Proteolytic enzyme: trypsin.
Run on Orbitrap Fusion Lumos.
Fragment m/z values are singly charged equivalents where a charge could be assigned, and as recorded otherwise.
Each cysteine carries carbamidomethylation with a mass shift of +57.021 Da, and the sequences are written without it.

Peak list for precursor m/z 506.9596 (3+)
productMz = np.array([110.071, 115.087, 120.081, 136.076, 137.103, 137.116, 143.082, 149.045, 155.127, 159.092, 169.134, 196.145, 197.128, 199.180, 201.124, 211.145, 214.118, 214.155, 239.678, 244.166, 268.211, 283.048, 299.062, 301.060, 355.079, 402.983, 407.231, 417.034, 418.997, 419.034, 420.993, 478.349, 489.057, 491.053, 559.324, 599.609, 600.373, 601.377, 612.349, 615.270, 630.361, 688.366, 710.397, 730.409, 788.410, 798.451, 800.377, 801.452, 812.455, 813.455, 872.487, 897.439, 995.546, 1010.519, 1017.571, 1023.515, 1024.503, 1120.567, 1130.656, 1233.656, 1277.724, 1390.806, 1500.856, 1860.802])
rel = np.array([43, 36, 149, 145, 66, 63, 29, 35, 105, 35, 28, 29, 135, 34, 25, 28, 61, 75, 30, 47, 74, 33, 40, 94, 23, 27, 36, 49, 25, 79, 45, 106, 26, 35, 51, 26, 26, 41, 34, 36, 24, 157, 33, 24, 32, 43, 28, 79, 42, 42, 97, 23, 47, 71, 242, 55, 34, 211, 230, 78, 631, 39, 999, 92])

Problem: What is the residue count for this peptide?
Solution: 12 residues in total.

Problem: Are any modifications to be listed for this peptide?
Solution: Affirmative: a heavy SILAC label on R5 and a heavy SILAC label on K12.

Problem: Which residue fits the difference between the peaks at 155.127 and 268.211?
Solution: Taking the difference yields 113.084, in agreement with leucine or isoleucine (L/I), residue mass 113.084.

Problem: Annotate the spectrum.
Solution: 155.127 (y1), 268.211 (y2), 478.349 (y4), 239.678 (y4++), 1017.571 (y8), 1130.656 (y9), 1277.724 (y10), 1390.806 (y11), 137.116 (y1-H2O), 630.361 (y10-H2O++), 1023.515 (b8-H2O), 1024.503 (b8-NH3), 1120.567 (b9-H2O), 1233.656 (b10-H2O), 214.155 (a2), 120.081 (immonium F)

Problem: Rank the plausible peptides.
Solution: QIFLR(+10.01)DEEPLLK(+8.01) [confident, 99%]

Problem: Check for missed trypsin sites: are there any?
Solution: No missed cleavages.

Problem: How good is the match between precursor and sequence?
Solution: theoretical_mz=506.9597; error=-0.2 ppm.

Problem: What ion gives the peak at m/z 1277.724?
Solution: The ion y10 accounts for m/z 1277.724: the last 10 residues (FLRDEEPLLK), charge 1+.

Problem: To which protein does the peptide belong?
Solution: GRB2-related adapter protein (GRAP, Q13588), residues 145 to 156.